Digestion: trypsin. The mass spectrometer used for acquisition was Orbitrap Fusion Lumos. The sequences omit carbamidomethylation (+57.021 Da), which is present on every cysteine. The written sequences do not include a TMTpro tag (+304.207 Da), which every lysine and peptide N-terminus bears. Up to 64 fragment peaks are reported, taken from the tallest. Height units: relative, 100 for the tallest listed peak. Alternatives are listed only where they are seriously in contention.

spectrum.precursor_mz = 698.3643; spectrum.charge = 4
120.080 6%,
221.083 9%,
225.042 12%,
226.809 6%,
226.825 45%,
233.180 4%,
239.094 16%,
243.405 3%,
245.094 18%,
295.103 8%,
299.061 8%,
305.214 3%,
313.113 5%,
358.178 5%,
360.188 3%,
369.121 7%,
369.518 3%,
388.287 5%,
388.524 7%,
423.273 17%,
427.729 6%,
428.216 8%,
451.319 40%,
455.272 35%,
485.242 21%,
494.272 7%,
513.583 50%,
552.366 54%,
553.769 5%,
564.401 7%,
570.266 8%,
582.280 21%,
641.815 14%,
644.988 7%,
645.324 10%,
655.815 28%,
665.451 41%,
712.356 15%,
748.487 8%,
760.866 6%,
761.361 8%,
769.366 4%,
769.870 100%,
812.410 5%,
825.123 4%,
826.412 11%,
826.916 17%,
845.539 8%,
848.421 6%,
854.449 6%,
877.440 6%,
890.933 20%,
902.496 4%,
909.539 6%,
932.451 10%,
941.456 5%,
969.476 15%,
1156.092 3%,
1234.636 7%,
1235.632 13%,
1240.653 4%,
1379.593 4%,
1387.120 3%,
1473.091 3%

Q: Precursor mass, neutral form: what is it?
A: A neutral mass of 2789.428 Da follows from (m/z − 1.00728) × 4.

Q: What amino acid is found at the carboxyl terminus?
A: It is lysine (K).

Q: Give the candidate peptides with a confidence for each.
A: RFMDDHGFLDIETPM[Oxidation]LTK
Match probability: 0.99

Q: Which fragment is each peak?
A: 120.080 imm. F, 245.094 int PM[Oxidation], 305.214 intact tag, 358.178 int PM[Oxidation]L, 369.518 b6^3, 388.524 b7^3, 423.273 y5-64^2, 427.729 b4^2, 451.319 y1, 455.272 y5^2, 485.242 b5^2, 513.583 b10^3, 552.366 y2, 553.769 b6^2, 582.280 b7^2, 655.815 b8^2, 665.451 y3, 712.356 b9^2, 748.487 y4-64, 760.866 b10-18^2, 761.361 b10-17^2, 769.870 b10^2, 826.412 b11^2, 826.916 b11^2 13C, 845.539 y5-64, 854.449 b4, 890.933 b12^2, 909.539 y5, 932.451 b13-18^2, 941.456 b13^2, 969.476 b5

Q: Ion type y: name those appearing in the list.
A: y1, y2, y3 and y5.

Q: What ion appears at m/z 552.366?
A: You are looking at y2 at m/z 552.366, which corresponds to the last 2 residues (TK), charge 1+.

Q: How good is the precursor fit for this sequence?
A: Error -3.5 ppm vs. calculated m/z 698.3667.